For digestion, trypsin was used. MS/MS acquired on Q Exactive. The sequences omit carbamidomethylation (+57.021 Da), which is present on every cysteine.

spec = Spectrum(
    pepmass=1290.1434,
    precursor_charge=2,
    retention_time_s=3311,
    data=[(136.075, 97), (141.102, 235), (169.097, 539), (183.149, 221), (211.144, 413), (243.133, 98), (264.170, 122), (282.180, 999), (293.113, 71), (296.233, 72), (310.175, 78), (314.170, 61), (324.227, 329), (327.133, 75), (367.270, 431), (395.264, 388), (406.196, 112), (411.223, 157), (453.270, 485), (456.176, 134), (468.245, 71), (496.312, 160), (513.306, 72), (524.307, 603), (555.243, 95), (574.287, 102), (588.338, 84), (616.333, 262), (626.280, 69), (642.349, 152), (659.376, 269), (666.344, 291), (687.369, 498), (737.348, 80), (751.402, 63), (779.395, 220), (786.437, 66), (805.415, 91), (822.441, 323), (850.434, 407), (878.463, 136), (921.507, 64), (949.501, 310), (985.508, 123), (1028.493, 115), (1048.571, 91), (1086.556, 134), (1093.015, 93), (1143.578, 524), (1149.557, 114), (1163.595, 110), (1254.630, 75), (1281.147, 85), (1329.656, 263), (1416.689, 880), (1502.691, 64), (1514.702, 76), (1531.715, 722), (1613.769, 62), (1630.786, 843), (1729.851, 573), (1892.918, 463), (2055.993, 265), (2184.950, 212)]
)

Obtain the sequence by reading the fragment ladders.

Precursor: m/z 1290.1434; charge: 2+; neutral mass: 2578.272 Da.

y ions: C-terminus first, starting mass water plus a proton (19.018):
y2 310.175: +291.157 = perhaps K + Y (order unknown)
y3 411.223: +101.048 = T
y4 468.245: +57.022 = G
y6 666.344: +198.099 = perhaps P + T (order unknown)
y7 822.441: +156.097 = R
y8 985.508: +163.067 = Y
y9 1086.556: +101.048 = T
y10 1143.578: +57.022 = G
y11 1329.656: +186.078 = W
y12 1416.689: +87.033 = S
y13 1531.715: +115.026 = D
y14 1630.786: +99.071 = V
y15 1729.851: +99.065 = V
y16 1892.918: +163.067 = Y
y17 2055.993: +163.075 = Y
Delta mass, final y ion to intact peptide (MH+): 523.29 = a gap that this step does not resolve

The b-ion series, read from the N-terminus, with a start of 1.007 (one proton):
b2 169.097: +168.090 = perhaps A + P (order unknown)
b3 282.180: +113.083 = L/I
b4 395.264: +113.084 = L/I
b5 524.307: +129.043 = E
b6 687.369: +163.062 = Y
b7 850.434: +163.065 = Y
b8 949.501: +99.067 = V
b9 1048.571: +99.070 = V
b10 1163.595: +115.024 = D

These singly charged ions give only part of the sequence: [168.090]LLEYYVVDSWGTYR[198.099]GT[291.157]. Each L may be isoleucine.

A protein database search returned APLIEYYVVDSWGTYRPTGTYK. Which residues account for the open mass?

The gap of 168.090 is AP, calculated 168.090.
The gap of 198.099 is PT, calculated 198.100.
The gap of 291.157 is YK, calculated 291.158.
Peptide mass: 2578.274 Da (calculated).

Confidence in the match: confident, 99%
Ion assignments: y2 = 310.175; y3 = 411.223; y4 = 468.245; y6 = 666.344; y7 = 822.441; y8 = 985.508; y9 = 1086.556; y10 = 1143.578; y11 = 1329.656; y12 = 1416.689; y13 = 1531.715; y14 = 1630.786; y15 = 1729.851; y16 = 1892.918; y17 = 2055.993; y17++ = 1028.493; y18++ = 1093.015; y19++ = 1149.557; y21++ = 1254.630; b2 = 169.097; b3 = 282.180; b4 = 395.264; b5 = 524.307; b6 = 687.369; b7 = 850.434; b8 = 949.501; b9 = 1048.571; b10 = 1163.595; y7-NH3 = 805.415; y14-NH3 = 1613.769; b3-H2O = 264.170; a2 = 141.102; a4 = 367.270; a5 = 496.312; a6 = 659.376; a8 = 921.507; parent-H2O++ = 1281.147; PL-CO internal = 183.149; PL internal = 211.144; IE internal = 243.133; EY internal = 293.113; VVD internal = 314.170; PLI internal = 324.227; YY internal = 327.133; IEY internal = 406.196; PLIE internal = 453.270; EYY internal = 456.176; EYYV internal = 555.243; PLIEY internal = 616.333; PLIEYY internal = 779.395; imm. Y = 136.075